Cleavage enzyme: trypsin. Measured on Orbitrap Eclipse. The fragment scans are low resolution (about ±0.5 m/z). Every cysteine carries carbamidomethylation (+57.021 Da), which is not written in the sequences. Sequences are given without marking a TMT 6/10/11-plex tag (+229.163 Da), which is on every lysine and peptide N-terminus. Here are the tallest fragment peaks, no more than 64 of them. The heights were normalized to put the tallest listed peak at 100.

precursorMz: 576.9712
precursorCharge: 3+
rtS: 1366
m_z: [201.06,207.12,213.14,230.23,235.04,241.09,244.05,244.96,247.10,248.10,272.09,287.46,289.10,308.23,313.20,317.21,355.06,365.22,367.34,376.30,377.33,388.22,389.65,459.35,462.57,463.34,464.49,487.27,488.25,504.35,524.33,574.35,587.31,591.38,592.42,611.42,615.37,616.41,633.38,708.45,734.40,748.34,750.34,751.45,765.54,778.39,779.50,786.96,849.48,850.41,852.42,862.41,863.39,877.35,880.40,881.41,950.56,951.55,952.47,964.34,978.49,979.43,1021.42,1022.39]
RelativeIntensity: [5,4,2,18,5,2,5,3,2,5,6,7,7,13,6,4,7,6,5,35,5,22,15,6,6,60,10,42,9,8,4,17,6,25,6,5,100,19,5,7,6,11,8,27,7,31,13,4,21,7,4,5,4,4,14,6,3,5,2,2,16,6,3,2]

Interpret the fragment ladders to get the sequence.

The precursor m/z of 576.9712 at charge 3+ translates to a neutral mass of 1727.892 Da.

y fragments, read from the C-terminus, starting with one water and one proton (19.018):
y1 376.30: +357.28 = K(+229.16)
y2 463.34: +87.04 = S
y3 591.38: +128.04 = Q
y4 751.45: +160.07 = C(+57.02)
y5 880.40: +128.95 = E
y6 951.55: +71.15 = A
Mass difference, last y ion to MH+: 777.35 = residues left unassigned

b fragments, read from the N-terminus, starting with one proton (1.007):
b1 317.21: +316.20 = S with the terminal +229.16
b2 388.22: +71.01 = A
b3 487.27: +99.05 = V
b4 615.37: +128.10 = Q
b5 778.39: +163.02 = Y
b6 849.48: +71.09 = A
b7 978.49: +129.01 = E

Matched to SAVQYAECQSK, 1727.892 Da calc.

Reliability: almost certain, 99%
Matched peaks:
- 308.23: b4^2
- 317.21: b1
- 376.30: y1
- 377.33: y1 13C
- 388.22: b2
- 389.65: b5^2
- 459.35: a3
- 463.34: y2
- 464.49: y2 13C
- 487.27: b3
- 488.25: b3 13C
- 574.35: y3-17
- 591.38: y3
- 592.42: y3 13C
- 615.37: b4
- 616.41: b4 13C
- 734.40: y4-17
- 751.45: y4
- 778.39: b5
- 779.50: b5 13C
- 849.48: b6
- 850.41: b6 13C
- 862.41: y5-18
- 880.40: y5
- 881.41: y5 13C
- 951.55: y6
- 952.47: y6 13C
- 978.49: b7
- 979.43: b7 13C